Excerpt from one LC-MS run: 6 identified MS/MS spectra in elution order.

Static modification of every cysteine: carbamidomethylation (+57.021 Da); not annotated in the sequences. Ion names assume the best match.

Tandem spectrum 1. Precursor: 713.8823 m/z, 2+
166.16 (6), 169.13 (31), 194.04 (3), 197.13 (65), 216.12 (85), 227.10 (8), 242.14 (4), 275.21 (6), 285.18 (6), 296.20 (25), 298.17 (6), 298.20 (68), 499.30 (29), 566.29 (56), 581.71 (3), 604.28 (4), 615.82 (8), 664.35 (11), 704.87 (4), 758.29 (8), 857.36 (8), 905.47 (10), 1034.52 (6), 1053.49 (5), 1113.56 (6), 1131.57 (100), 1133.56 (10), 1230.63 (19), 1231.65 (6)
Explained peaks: {"275.21": "y(2) +KK", "905.47": "y(7)", "1034.52": "y(8) +E", "1131.57": "y(9) +P", "566.29": "y(9)^2", "1230.63": "y(10) +V", "615.82": "y(10)^2", "664.35": "y(11)^2 +P", "197.13": "b(2) +VP", "296.20": "b(3) +V", "1053.49": "b(9)", "1113.56": "y(9)-H2O", "169.13": "a(2)", "704.87": "precursor-H2O^2", "227.10": "internal PE"}
Hits:
* VPVPEWSEEVKK [99%]
Source protein: Glutamyl-tRNA(Gln) amidotransferase subunit A (gatA, O66610)
Location: 236-247
Species: Aquifex aeolicus

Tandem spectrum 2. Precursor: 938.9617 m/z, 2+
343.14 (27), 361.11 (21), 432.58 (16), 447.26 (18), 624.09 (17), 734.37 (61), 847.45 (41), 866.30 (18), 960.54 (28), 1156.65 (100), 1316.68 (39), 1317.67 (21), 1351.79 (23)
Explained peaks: {"447.26": "y(5)", "734.37": "y(8) +TGE", "847.45": "y(9) +I", "960.54": "y(10) +L", "1156.65": "y(12) +PV", "1316.68": "y(13) +C", "343.14": "b(3)-H2O"}
Hits:
* ISCAECPVLITGESGVGK [90%]
Source protein: Transcriptional regulator (NtrC family) (ntrC1, O67198)
Location: 156-173
Species: Aquifex aeolicus

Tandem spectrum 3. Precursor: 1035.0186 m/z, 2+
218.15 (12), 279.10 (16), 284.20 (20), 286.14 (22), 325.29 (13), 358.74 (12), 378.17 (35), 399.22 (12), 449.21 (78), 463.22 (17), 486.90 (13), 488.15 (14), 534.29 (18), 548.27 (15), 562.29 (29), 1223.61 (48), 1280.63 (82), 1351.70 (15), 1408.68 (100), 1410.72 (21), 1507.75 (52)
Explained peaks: {"218.15": "y(2) +AK", "1223.61": "y(12)", "1280.63": "y(13) +G", "1408.68": "y(15) +GA", "1507.75": "y(16) +V", "279.10": "b(2) +YD", "378.17": "b(3) +V", "449.21": "b(4) +A", "562.29": "b(5) +I", "534.29": "a(5)", "284.20": "internal VAI", "286.14": "internal DVA"}
Hits:
* YDVAIVGAGPGGSTCAYVLAK [90%]
Source protein: Uncharacterized protein (aq_121, O66521)
Location: 3-23
Species: Aquifex aeolicus

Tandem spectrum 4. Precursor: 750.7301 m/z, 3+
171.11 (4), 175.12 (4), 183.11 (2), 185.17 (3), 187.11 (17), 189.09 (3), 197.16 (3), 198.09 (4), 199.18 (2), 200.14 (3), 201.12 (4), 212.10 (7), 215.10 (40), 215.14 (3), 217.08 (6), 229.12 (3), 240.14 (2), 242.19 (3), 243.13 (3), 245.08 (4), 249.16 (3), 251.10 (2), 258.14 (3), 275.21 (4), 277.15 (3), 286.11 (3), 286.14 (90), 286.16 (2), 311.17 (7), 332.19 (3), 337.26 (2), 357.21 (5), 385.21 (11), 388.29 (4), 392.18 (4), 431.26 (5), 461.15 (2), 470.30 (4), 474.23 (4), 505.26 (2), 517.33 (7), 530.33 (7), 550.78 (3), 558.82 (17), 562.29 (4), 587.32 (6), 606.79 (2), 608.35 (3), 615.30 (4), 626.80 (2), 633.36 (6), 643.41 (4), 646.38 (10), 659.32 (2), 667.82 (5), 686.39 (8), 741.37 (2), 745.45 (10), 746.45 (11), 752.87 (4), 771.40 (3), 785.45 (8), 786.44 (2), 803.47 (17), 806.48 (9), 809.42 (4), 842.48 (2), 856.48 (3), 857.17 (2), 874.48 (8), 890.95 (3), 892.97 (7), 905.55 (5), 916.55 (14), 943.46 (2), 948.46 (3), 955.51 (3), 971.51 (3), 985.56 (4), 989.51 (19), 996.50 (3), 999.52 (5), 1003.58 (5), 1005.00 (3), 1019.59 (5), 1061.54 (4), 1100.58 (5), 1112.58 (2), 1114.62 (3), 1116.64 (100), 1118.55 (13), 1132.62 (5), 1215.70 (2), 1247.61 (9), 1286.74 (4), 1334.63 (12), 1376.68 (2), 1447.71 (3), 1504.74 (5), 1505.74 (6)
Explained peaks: {"275.21": "y(2) +KK", "388.29": "y(3) +L", "517.33": "y(4) +E", "646.38": "y(5) +E", "745.45": "y(6) +V", "874.48": "y(7) +E", "989.51": "y(8) +D", "1118.55": "y(9) +E", "1247.61": "y(10) +E", "1334.63": "y(11) +S", "667.82": "y(11)^2", "1447.71": "y(12) +L", "1504.74": "y(13) +G", "752.87": "y(13)^2", "809.42": "y(14)^2 +L", "890.95": "y(15)^2 +Y", "948.46": "y(16)^2 +D", "1005.00": "y(17)^2 +L", "1061.54": "y(18)^2 +L", "242.19": "b(2) +KL", "470.30": "b(4) +LD", "633.36": "b(5) +Y", "746.45": "b(6) +L", "803.47": "b(7) +G", "916.55": "b(8) +L", "1003.58": "b(9) +S", "1132.62": "b(10) +E", "1376.68": "b(12) +ED", "1505.74": "b(13) +E", "856.48": "y(7)-H2O", "971.51": "y(8)-H2O", "550.78": "y(9)-H2O^2", "615.30": "y(10)-H2O^2", "659.32": "y(11)-NH3^2", "996.50": "y(17)-NH3^2", "337.26": "b(3)-H2O", "785.45": "b(7)-H2O", "786.44": "b(7)-NH3", "985.56": "b(9)-H2O", "1114.62": "b(10)-H2O", "240.14": "internal GLS-H2O", "258.14": "internal GLS", "392.18": "internal LDY", "461.15": "internal SEED", "505.26": "internal LLDY"}
Hits:
* KLLDYLGLSEEDEVEELKK [99%]
Source protein: Leucine--tRNA ligase subunit alpha (leuS, O66680)
Location: 606-624
Species: Aquifex aeolicus
Likely also present: DVAVPNVYIVVGQK (2+), giving b(2) 215.10, b(3) 286.14, y(3) 332.19, b(4) 385.21, y(4) 431.26, y(5) 530.33, y(6) 643.41, y(8) 905.55, y(9) 1019.59, y(10) 1116.64, y(11) 1215.70, y(12) 1286.74

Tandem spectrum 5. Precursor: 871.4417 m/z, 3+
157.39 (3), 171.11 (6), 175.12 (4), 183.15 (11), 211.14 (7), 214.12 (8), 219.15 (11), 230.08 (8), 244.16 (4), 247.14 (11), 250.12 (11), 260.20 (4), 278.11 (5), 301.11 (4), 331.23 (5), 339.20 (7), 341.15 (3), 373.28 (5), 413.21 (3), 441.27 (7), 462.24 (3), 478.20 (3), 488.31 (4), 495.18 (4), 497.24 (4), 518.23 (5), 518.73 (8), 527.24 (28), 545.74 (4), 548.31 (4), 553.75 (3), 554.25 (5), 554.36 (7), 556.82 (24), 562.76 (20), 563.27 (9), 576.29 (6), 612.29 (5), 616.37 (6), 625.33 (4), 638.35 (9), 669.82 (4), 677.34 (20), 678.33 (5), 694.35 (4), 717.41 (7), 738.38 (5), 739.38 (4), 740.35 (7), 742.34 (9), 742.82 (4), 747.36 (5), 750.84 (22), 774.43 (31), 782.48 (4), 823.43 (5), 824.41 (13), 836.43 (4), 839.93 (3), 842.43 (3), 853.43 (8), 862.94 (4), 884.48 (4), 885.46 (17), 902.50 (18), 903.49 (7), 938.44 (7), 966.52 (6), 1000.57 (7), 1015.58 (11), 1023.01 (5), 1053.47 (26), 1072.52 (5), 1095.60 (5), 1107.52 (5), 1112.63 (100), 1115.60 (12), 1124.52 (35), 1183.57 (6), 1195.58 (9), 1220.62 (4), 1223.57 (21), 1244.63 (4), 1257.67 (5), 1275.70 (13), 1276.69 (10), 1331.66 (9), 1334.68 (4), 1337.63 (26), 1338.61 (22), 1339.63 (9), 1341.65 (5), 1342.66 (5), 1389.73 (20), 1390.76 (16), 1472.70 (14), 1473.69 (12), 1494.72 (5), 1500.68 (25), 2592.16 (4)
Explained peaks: {"260.20": "y(2) +LK", "373.28": "y(3) +L", "488.31": "y(4) +D", "616.37": "y(6) +GA", "717.41": "y(7) +T", "774.43": "y(8) +G", "902.50": "y(9) +Q", "1015.58": "y(10) +I", "1112.63": "y(11) +P", "556.82": "y(11)^2", "1275.70": "y(12) +Y", "638.35": "y(12)^2", "1389.73": "y(13) +N", "462.24": "b(4)", "576.29": "b(5) +N", "677.34": "b(6) +T", "824.41": "b(7) +F", "938.44": "b(8) +N", "1053.47": "b(9) +D", "527.24": "b(9)^2", "1124.52": "b(10) +A", "562.76": "b(10)^2", "1223.57": "b(11) +V", "612.29": "b(11)^2", "1337.63": "b(12) +N", "1500.68": "b(13) +Y", "750.84": "b(13)^2", "884.48": "y(9)-H2O", "885.46": "y(9)-NH3", "1095.60": "y(11)-NH3", "548.31": "y(11)-NH3^2", "1257.67": "y(12)-H2O", "518.23": "b(9)-H2O^2", "518.73": "b(9)-NH3^2", "553.75": "b(10)-H2O^2", "554.25": "b(10)-NH3^2", "742.34": "b(13)-NH3^2", "1195.58": "a(11)", "171.11": "internal AV", "183.15": "internal PI-CO", "211.14": "internal PI", "214.12": "internal VN", "230.08": "internal ND", "250.12": "internal NY-CO", "278.11": "internal NY", "301.11": "internal NDA", "339.20": "internal PIQ", "478.20": "internal TFND"}
Hits:
* RFSANTFNDAVNYPIQGTGADLLK [99%]
Source protein: DNA polymerase I (polA, O67779)
Location: 478-501
Species: Aquifex aeolicus

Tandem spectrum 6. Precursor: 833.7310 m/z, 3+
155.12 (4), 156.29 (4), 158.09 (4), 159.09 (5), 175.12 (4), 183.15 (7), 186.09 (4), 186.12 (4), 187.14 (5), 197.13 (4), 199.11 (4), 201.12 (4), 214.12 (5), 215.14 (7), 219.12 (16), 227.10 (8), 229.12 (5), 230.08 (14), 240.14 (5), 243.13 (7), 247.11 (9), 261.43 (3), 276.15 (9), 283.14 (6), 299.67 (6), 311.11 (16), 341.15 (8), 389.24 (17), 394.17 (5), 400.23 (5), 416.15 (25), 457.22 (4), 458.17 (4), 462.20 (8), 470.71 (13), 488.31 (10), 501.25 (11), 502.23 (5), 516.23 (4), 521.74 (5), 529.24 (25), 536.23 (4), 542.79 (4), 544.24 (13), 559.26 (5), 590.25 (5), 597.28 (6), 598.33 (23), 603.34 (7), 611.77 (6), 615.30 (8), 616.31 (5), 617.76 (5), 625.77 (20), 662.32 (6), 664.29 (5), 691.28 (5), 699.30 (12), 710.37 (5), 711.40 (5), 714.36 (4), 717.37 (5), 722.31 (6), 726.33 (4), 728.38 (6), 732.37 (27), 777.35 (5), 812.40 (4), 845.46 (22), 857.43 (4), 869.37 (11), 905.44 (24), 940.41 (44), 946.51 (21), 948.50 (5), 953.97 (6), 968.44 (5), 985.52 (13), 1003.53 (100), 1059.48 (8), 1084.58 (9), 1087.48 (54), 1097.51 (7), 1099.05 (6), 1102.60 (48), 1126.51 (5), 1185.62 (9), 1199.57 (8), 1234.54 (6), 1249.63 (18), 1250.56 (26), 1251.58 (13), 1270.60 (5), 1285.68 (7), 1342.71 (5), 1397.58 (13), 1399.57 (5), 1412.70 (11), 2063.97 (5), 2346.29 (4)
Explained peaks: {"276.15": "y(2) +EK", "389.24": "y(3) +I", "488.31": "y(4) +V", "603.34": "y(5) +D", "732.37": "y(6) +E", "845.46": "y(7) +I", "946.51": "y(8) +T", "1003.53": "y(9) +G", "1102.60": "y(10) +V", "1249.63": "y(11) +M(+15.99)", "1412.70": "y(12) +Y", "416.15": "b(3) +YDH", "529.24": "b(4) +L", "869.37": "b(7) +PEN", "940.41": "b(8) +A", "470.71": "b(8)^2", "1087.48": "b(9) +F", "544.24": "b(9)^2", "1250.56": "b(10) +Y", "625.77": "b(10)^2", "1397.58": "b(11) +M(+15.99)", "699.30": "b(11)^2", "777.35": "b(13)^2 +VG", "714.36": "y(6)-H2O", "985.52": "y(9)-H2O", "1084.58": "y(10)-H2O", "542.79": "y(10)-H2O^2", "616.31": "y(11)-H2O^2", "462.20": "b(8)-NH3^2", "501.25": "a(4)", "812.40": "precursor-CH4SO^3", "158.09": "internal NA-CO", "186.09": "internal NA", "187.14": "internal TI-CO", "197.13": "internal TI-H2O", "199.11": "internal PE-CO", "215.14": "internal TI", "219.12": "internal M(+15.99)V-CO", "227.10": "internal PE", "243.13": "internal IE", "247.11": "internal M(+15.99)V", "311.11": "internal YM(+15.99)", "341.15": "internal PEN", "458.17": "internal FYM(+15.99)", "722.31": "internal PENAFY"}
Hits:
* YDHLPENAFYM(+15.99)VGTIEDVIEK [99%]
Source protein: ATP synthase subunit beta (atpD, O67828)
Location: 450-470
Species: Aquifex aeolicus

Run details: The sample under study is from Aquifex aeolicus. Peptides were generated by digestion with trypsin. Setup: Q Exactive, HCD.